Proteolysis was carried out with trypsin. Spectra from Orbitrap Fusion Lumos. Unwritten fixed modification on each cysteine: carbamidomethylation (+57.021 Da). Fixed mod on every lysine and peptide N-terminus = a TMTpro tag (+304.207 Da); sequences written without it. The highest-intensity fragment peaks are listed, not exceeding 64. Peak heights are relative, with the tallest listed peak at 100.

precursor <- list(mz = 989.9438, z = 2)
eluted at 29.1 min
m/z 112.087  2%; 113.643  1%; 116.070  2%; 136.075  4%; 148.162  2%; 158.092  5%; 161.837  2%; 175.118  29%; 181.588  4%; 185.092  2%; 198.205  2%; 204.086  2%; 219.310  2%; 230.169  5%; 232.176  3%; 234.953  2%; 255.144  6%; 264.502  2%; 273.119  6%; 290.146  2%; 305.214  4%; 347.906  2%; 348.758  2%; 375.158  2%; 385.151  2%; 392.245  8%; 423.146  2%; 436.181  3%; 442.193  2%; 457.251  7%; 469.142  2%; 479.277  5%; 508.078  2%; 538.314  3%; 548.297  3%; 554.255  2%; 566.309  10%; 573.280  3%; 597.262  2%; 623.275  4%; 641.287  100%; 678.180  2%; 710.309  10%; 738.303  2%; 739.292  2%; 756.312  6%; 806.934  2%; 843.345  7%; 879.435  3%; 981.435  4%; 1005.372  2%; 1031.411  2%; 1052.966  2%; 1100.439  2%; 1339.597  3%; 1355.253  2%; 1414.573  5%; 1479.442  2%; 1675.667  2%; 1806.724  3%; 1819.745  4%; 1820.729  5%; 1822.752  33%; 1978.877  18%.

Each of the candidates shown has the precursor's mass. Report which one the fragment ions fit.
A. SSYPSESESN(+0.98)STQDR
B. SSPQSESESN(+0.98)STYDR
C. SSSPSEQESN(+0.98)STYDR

Option C, SSSPSEQESN(+0.98)STYDR.

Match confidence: 99%
Labelled peaks: 112.087: R-NH3 immonium; 136.075: Y immonium; 158.092: y1-NH3; 175.118: y1; 185.092: internal-SP; 273.119: y2-NH3; 290.146: y2; 305.214: intact tag; 392.245: b1; 436.181: y3-NH3; 442.193: internal-PSEQ; 479.277: b2; 538.314: a3; 548.297: b3-H2O; 554.255: y4; 566.309: b3; 623.275: y5-H2O; 641.287: y5; 738.303: y6-H2O; 739.292: y6-NH3; 756.312: y6; 843.345: y7; 879.435: b6; 981.435: precursor-NH3^2; 1100.439: y9; 1978.877: precursor